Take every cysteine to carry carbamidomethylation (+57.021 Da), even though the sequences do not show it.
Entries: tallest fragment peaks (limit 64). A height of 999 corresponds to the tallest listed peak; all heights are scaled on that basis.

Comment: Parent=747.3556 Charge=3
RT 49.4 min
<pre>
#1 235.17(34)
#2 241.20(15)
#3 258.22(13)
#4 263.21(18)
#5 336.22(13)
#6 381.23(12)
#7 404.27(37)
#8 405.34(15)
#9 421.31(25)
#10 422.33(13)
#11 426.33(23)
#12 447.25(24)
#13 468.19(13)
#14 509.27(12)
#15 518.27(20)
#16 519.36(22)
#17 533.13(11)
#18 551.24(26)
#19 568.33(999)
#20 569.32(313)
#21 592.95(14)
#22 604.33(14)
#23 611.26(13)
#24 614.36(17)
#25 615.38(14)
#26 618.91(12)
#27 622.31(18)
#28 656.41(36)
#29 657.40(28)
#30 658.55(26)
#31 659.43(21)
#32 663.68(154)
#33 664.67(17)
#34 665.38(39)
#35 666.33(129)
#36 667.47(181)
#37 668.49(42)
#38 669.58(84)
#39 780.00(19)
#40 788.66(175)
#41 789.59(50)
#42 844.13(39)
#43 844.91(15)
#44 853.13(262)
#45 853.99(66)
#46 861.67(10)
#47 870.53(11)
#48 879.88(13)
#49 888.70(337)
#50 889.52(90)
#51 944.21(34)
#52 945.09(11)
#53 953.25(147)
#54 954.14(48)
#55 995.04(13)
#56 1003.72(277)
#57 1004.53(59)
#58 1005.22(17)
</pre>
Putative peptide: SFTEAEIEPQAHEHDRSEK (highly likely)
Molecular formula: C94H142N28O36
Intensity explained: 38%
Bonds covered: 6 of 18
Protein match: Isovaleryl-CoA dehydrogenase (Bd1201, Q6MNP2)
Residues: 52-70
Protein's organism: Bdellovibrio bacteriovorus
Observed mass: 2239.045 Da
Ion assignments:
<pre>
#1 235.17(34) <b2>
#2 241.20(15) <?>
#3 258.22(13) <?>
#4 263.21(18) <?>
#5 336.22(13) <?>
#6 381.23(12) <?>
#7 404.27(37) <?>
#8 405.34(15) <?>
#9 421.31(25) <?>
#10 422.33(13) <?>
#11 426.33(23) <?>
#12 447.25(24) <b4-H2O>
#13 468.19(13) <?>
#14 509.27(12) <?>
#15 518.27(20) <?>
#16 519.36(22) <?>
#17 533.13(11) <?>
#18 551.24(26) <?>
#19 568.33(999) <?>
#20 569.32(313) <?>
#21 592.95(14) <?>
#22 604.33(14) <?>
#23 611.26(13) <?>
#24 614.36(17) <?>
#25 615.38(14) <?>
#26 618.91(12) <?>
#27 622.31(18) <?>
#28 656.41(36) <?>
#29 657.40(28) <?>
#30 658.55(26) <?>
#31 659.43(21) <?>
#32 663.68(154) <?>
#33 664.67(17) <?>
#34 665.38(39) <b6>
#35 666.33(129) <?>
#36 667.47(181) <y11++>
#37 668.49(42) <?>
#38 669.58(84) <y17+++>
#39 780.00(19) <?>
#40 788.66(175) <y13++>
#41 789.59(50) <?>
#42 844.13(39) <y14-H2O++>
#43 844.91(15) <?>
#44 853.13(262) <y14++>
#45 853.99(66) <?>
#46 861.67(10) <?>
#47 870.53(11) <?>
#48 879.88(13) <?>
#49 888.70(337) <y15++>
#50 889.52(90) <?>
#51 944.21(34) <?>
#52 945.09(11) <?>
#53 953.25(147) <y16++>
#54 954.14(48) <?>
#55 995.04(13) <?>
#56 1003.72(277) <y17++>
#57 1004.53(59) <?>
#58 1005.22(17) <?>
</pre>

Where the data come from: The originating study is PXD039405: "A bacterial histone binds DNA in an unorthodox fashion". Recorded for this sample: organism: Bdellovibrio bacteriovorus; material: cells; extract: sucrose gradient top fraction (soluble cytosolic proteins); method: LTQ Orbitrap Velos, CID, 120 min stepped gradient. The sample was digested using trypsin. Fragmentation was done with CID. The fragment scans are low resolution (about ±0.5 m/z).